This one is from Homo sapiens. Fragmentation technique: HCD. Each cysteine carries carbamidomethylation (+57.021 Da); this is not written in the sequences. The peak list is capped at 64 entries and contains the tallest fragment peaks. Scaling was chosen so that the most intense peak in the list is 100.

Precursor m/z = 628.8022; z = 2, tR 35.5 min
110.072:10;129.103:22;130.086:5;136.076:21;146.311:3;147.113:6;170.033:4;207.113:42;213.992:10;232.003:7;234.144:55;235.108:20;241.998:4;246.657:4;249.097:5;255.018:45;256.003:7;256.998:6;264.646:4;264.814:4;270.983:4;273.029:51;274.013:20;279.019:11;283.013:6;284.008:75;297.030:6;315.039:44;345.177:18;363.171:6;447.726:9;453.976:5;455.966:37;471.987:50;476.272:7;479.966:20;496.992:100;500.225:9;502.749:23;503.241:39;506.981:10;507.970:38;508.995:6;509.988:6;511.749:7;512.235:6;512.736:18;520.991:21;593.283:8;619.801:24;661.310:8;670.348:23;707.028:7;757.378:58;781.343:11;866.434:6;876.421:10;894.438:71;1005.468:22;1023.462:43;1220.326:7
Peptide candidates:
1) AYQHSGHLESK (99%)
PTMs: none | Chemical formula: C54H81N17O18 | Error: -3.7 ppm | Explained intensity: 47% | Cleavages seen: 9 of 10 | Precursor neutral mass: 1255.590 Da | Order taken from the database: G6-H7
Interpreted peaks: 110.072: imm(H); 129.103: y1-H2O; 130.086: y1-NH3; 136.076: imm(Y); 147.113: y1; 207.113: a2; 234.144: y2; 235.108: b2; 345.177: y3-H2O; 363.171: b3; 447.726: y8++; 476.272: y4; 500.225: b4; 502.749: y9-H2O++; 503.241: y9-NH3++; 511.749: y9++; 512.235: b9++; 593.283: y10++; 619.801: precursor-H2O++; 670.348: y6; 757.378: y7; 781.343: b7; 876.421: b8-H2O; 894.438: b8; 1005.468: b9-H2O; 1023.462: b9